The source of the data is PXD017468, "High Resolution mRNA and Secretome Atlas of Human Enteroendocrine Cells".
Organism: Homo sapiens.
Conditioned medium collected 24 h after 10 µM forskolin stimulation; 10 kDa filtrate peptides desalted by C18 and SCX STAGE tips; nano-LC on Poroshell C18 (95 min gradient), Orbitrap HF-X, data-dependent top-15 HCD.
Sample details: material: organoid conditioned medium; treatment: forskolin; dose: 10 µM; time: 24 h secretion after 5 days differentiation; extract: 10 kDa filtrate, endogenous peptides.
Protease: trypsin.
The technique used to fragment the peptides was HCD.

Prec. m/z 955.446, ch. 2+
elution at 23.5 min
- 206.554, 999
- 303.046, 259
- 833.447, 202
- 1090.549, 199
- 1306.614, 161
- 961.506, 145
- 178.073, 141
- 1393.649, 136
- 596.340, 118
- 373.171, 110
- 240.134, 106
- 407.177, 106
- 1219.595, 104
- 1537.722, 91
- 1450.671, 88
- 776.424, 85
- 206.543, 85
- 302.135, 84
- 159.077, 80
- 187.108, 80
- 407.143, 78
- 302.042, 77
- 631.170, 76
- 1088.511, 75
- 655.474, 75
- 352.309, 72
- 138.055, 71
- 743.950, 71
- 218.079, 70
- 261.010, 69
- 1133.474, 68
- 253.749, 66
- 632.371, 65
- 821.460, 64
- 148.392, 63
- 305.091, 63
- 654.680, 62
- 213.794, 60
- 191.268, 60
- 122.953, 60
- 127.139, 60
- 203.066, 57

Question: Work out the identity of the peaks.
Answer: 159.077 -> b2, 187.108 -> y2-H2O, 240.134 -> b3-H2O, 302.135 -> SVD internal, 373.171 -> b4, 632.371 -> y6, 776.424 -> y8, 833.447 -> y9, 961.506 -> y10, 1090.549 -> y11, 1219.595 -> y12, 1306.614 -> y13, 1393.649 -> y14, 1450.671 -> y15, 1537.722 -> y16

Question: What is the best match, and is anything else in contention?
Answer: ASVDSGSSEEQGGSSRALVS
Match confidence: secure
Alternatives: none close

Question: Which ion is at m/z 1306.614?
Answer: You are looking at y13 at m/z 1306.614, which corresponds to the last 13 residues (SEEQGGSSRALVS), charge 1+.

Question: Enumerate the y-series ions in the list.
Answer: y6, y8, y9, y10, y11, y12, y13, y14, y15 and y16.

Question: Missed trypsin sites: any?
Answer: Missed after R16; count 1.

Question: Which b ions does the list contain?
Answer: b2 and b4.